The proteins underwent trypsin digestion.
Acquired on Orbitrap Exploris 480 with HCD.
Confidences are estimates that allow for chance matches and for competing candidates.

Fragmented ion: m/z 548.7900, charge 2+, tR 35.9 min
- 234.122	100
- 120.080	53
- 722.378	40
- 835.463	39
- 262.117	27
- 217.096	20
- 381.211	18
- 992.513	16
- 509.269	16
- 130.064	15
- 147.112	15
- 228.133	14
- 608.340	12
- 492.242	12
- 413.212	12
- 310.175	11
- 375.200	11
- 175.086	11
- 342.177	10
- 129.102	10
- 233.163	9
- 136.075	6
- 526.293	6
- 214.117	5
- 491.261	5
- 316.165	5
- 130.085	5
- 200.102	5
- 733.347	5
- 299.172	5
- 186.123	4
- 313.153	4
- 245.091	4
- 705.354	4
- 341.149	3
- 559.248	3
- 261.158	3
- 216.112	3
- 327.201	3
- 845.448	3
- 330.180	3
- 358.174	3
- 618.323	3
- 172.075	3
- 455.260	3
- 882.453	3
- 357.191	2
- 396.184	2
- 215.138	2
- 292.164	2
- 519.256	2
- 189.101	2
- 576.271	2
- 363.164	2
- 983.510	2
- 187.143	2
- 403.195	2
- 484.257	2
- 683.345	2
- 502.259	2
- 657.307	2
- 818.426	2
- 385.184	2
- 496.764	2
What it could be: {"NFINVQAYK": 0.99}
Modified residues: none
Elemental formula: C51H77N13O14
Monoisotopic mass: 1095.5713 Da
Share of listed intensity explained: 78%
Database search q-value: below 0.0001
Stretches of unproven order: N1-F2
Labelled peaks:
120.080 imm(F)
129.102 y1-H2O
130.085 y1-NH3
136.075 imm(Y)
147.112 y1
186.123 internal NV-CO
200.102 internal QA
214.117 internal NV
228.133 internal IN
233.163 internal FI-CO
234.122 a2
245.091 b2-NH3
261.158 internal FI
262.117 b2
292.164 y2-H2O
299.172 internal VQA
310.175 y2
327.201 internal INV
342.177 internal NVQ
357.191 b3-H2O
358.174 b3-NH3
363.164 internal QAY
375.200 b3
381.211 y3
413.212 internal NVQA
455.260 internal INVQ
491.261 y4-H2O
492.242 y4-NH3
509.269 y4
608.340 y5
705.354 y6-NH3
722.378 y6
835.463 y7